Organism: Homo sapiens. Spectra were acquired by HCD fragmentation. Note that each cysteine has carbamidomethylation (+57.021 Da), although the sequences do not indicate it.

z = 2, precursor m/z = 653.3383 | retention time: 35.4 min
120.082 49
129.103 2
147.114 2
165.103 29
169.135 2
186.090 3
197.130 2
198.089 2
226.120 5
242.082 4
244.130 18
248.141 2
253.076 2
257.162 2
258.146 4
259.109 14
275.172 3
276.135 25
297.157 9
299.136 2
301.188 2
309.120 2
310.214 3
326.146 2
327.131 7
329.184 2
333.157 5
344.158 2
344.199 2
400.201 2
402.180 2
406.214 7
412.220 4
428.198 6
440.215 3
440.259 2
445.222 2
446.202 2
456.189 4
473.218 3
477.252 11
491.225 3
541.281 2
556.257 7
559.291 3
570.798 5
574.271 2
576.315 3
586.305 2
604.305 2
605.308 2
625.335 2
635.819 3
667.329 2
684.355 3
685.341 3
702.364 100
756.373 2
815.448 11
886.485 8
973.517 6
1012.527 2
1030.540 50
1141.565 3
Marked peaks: immonium F = 120.082, y1-H2O = 129.103, y1 = 147.114, internal QG = 186.090, internal PQ = 226.120, a2 = 248.141, y2-H2O = 257.162, y2-NH3 = 258.146, b2-NH3 = 259.109, y2 = 275.172, b2 = 276.135, internal PQA = 297.157, internal GSAI = 329.184, b3 = 333.157, internal QGSA = 344.158, b4-H2O = 402.180, y3 = 406.214, internal PQAM = 428.198, b5-H2O = 473.218, y4 = 477.252, b5 = 491.225, internal PQAMQ = 556.257, y11-H2O++ = 570.798, a6 = 576.315, b6-H2O = 586.305, b6 = 604.305, y5 = 605.308, y6-NH3 = 685.341, y6 = 702.364, y7 = 815.448, y8 = 886.485, y9 = 973.517, y10-H2O = 1012.527, y10 = 1030.540
Peptide call: FQGSAIPQAMQK, probability 0.99
Precursor mass error: +5.6 ppm | Matched intensity: 75% | Bonds covered: 10 of 11 | Protein match: Prostaglandin reductase 3 (PTGR3, Q8N4Q0) | Residues: 24-35 | Species: Homo sapiens | Order not fixed by the main ion series: F1-Q2